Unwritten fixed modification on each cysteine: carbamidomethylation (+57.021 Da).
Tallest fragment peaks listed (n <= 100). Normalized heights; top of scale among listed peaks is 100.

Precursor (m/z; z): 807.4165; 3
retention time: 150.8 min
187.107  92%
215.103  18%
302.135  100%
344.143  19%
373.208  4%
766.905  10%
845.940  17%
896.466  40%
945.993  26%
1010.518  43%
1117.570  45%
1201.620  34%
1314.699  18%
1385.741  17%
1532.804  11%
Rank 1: SVDVEVTSAFALNQEQQDKLAK - highly likely
Mods: none; Chemical formula: C104H170N28O38; Bonds covered: 10 of 21; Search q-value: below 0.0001; From protein: ATP synthase subunit delta (atpH, Q88BX1); Residues: 107-128; Species: Pseudomonas putida; Order not shown by the fragments: S1-V2, S8-A9, N13-K22
Identified fragments: 187.107 is b2, 215.103 is internal VD, 302.135 is b3, 344.143 is internal DVE, 766.905 is y13^2, 845.940 is y15^2, 896.466 is y16^2, 945.993 is y17^2, 1010.518 is y18^2, 1117.570 is y20^2, 1201.620 is y10, 1314.699 is y11, 1385.741 is y12, 1532.804 is y13

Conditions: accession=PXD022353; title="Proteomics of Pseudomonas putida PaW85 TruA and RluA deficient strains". The origin of the sample is Pseudomonas putida KT2440. Sample details: strain: PaW85 (KT2440 isogenic); material: whole cells; genotype: wild type; medium: M9 glucose + casamino acids; time: mid-log phase. Enzyme used for proteolysis: trypsin. MS/MS acquired on LTQ Orbitrap XL.